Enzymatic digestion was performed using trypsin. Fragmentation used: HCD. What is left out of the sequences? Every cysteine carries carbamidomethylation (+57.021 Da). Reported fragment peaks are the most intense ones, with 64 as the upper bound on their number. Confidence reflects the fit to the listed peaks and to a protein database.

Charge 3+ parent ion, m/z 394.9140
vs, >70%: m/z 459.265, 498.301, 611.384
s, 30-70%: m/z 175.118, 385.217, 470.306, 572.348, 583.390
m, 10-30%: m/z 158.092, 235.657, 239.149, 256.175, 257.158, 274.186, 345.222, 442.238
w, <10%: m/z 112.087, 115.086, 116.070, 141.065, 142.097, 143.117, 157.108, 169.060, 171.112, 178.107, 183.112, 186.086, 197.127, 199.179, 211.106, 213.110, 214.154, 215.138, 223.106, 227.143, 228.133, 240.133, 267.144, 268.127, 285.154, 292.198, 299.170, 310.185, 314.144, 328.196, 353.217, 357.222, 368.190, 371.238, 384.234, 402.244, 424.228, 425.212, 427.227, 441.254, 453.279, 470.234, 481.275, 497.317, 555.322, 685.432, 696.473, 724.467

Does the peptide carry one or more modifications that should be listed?
Nope.

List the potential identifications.
1. VREIIINAVR, probability 99%

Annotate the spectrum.
m/z 112.087: immonium R-NH3
m/z 143.117: internal-AV-CO
m/z 157.108: y1-H2O
m/z 158.092: y1-NH3
m/z 171.112: internal-AV
m/z 175.118: y1
m/z 186.086: internal-NA
m/z 228.133: internal-IN
m/z 239.149: b2-NH3
m/z 256.175: b2
m/z 257.158: y2-NH3
m/z 274.186: y2
m/z 285.154: internal-NAV
m/z 299.170: internal-INA
m/z 328.196: y3-NH3
m/z 345.222: y3
m/z 357.222: a3
m/z 368.190: b3-NH3
m/z 385.217: b3
m/z 441.254: y4-H2O
m/z 442.238: y4-NH3
m/z 459.265: y4
m/z 470.306: a4
m/z 481.275: b4-NH3
m/z 498.301: b4
m/z 555.322: y5-NH3
m/z 572.348: y5
m/z 583.390: a5
m/z 611.384: b5
m/z 685.432: y6
m/z 696.473: a6
m/z 724.467: b6

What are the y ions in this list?
y1, y2, y3, y4, y5 and y6.

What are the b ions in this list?
b2, b3, b4, b5 and b6.